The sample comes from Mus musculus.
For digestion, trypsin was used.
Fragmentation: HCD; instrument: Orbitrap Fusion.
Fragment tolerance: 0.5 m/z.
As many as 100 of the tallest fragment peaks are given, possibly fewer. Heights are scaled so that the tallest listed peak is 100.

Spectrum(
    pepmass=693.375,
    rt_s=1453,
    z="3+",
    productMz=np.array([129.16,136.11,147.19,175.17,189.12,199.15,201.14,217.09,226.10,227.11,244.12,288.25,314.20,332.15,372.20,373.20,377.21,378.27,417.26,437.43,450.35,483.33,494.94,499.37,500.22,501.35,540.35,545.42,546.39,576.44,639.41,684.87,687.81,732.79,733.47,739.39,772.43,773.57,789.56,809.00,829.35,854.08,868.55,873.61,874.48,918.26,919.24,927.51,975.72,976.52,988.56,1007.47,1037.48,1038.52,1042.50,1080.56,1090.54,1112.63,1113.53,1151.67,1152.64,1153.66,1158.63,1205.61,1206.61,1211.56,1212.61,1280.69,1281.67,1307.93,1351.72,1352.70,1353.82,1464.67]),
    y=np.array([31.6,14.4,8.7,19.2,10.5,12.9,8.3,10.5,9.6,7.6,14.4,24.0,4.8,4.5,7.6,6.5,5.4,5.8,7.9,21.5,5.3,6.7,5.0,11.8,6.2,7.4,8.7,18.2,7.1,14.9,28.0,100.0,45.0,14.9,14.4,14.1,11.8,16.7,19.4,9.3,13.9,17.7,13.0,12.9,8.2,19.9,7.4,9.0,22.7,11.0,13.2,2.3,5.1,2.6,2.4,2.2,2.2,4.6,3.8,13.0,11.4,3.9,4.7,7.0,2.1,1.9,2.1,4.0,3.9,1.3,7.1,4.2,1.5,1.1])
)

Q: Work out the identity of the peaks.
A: {"imm(Y)": 136.11, "y1": 175.17, "b2-H2O": 226.10, "b2": 244.12, "y2": 288.25, "b3": 372.20, "y3": 417.26, "y7++": 437.43, "b4-H2O": 483.33, "y8++": 494.94, "b4": 501.35, "y4": 545.42, "y4 iso1": 546.39, "y9++": 576.44, "precursor-H2O+++": 687.81, "y12++": 732.79, "y6": 772.43, "y13++": 789.56, "y14++": 854.08, "y7": 873.61, "y7 iso1": 874.48, "y15++": 918.26, "b8": 927.51, "y16++": 975.72, "y8": 988.56, "b9": 1090.54, "y9": 1151.67, "y9 iso1": 1152.64, "b10": 1205.61, "b10 iso1": 1206.61, "y10": 1280.69, "y10 iso1": 1281.67, "y11": 1351.72, "y11 iso1": 1352.70, "y12": 1464.67}

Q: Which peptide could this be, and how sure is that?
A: KDKEIIAEYDTQVKEIR
How sure: confident